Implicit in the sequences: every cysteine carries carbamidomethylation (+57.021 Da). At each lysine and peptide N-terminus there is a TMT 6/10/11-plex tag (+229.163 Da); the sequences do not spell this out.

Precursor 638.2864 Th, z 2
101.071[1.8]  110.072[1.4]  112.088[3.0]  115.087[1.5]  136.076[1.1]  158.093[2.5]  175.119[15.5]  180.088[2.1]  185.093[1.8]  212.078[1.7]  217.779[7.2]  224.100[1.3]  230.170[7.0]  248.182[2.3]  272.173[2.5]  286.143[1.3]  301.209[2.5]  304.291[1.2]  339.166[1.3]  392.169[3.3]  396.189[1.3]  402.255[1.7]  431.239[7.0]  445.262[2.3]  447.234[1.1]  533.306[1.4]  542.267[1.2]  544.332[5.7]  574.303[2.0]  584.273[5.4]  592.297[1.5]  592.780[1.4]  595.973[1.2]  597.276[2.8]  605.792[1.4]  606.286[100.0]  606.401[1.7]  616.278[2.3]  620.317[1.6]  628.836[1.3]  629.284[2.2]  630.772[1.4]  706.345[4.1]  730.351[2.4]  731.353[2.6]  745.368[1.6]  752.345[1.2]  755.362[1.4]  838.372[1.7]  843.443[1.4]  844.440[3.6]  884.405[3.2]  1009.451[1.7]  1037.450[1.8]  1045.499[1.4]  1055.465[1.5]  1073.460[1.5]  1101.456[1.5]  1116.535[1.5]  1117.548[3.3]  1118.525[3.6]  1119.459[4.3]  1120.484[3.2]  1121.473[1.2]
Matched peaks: 112.088 imm(R-NH3), 136.076 imm(Y), 158.093 y1-NH3, 175.119 y1, 230.170 tag ion, 392.169 y3, 592.297 b3, 629.284 precursor-H2O++, 755.362 b4, 884.405 b5, 1073.460 a7, 1101.456 b7
Proposed sequence: TCTYEGCR
Probability: 0.90
Modified residues: only the fixed ones
Theoretical neutral mass: 1274.5586 Da
Stretches of unproven order: T1-T3, G6-C7

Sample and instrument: Organism(s): Rattus norvegicus. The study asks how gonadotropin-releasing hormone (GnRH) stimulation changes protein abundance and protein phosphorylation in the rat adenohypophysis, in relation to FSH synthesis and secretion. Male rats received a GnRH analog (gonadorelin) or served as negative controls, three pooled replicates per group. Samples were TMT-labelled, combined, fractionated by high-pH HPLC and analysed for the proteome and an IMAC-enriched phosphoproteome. Recorded for this sample: material: adenohypophysis; multiplexed conditions: negative control and GnRH (gonadorelin) treated. Digested with trypsin. Mass spectrometer Q Exactive HF, fragmentation HCD.